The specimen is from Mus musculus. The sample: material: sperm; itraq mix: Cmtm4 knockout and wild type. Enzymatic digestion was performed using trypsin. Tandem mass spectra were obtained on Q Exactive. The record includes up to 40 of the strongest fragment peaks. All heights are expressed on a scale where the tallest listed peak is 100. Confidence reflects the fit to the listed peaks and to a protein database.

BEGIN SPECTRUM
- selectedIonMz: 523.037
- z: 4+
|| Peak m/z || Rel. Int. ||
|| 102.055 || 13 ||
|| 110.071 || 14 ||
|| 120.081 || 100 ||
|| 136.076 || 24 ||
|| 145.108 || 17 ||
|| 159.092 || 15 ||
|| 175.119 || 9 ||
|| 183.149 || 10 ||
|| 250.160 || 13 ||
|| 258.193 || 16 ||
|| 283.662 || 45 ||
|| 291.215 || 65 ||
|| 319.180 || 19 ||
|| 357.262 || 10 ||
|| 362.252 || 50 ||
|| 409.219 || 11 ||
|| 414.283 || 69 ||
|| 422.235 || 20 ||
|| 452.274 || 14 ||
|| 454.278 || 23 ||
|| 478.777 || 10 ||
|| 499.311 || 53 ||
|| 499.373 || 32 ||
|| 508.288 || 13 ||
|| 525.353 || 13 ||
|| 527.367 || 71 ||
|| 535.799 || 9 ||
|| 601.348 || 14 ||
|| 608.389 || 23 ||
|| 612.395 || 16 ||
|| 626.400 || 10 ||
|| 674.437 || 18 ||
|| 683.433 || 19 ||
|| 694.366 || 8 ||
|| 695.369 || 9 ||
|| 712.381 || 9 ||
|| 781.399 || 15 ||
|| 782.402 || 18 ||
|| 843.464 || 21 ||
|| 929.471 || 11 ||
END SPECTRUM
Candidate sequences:
1. [iTRAQ4plex]-LVGLFEDTNLC[Carbamidomethyl]AIHAK[iTRAQ4plex], probability 99%
Mods: an iTRAQ 4-plex tag on the N-terminus, carbamidomethylation on C11 and an iTRAQ 4-plex tag on K16 | Monoisotopic mass: 2088.1281 Da | Matched intensity: 67% | Measured neutral mass: 2088.119 Da | Peptide ends: one end was not made by the enzyme
Marked peaks: 102.055: E immonium, 110.071: H immonium, 120.081: F immonium, 145.108: intact tag, 250.160: y(3)++, 258.193: b(1), 291.215: y(1), 357.262: b(2), 362.252: y(2), 414.283: b(3), 422.235: y(6)++, 478.777: y(7)++, 499.311: y(3), 499.373: a(4), 527.367: b(4), 535.799: y(8)++, 612.395: y(4), 674.437: b(5), 683.433: y(5), 843.464: y(6)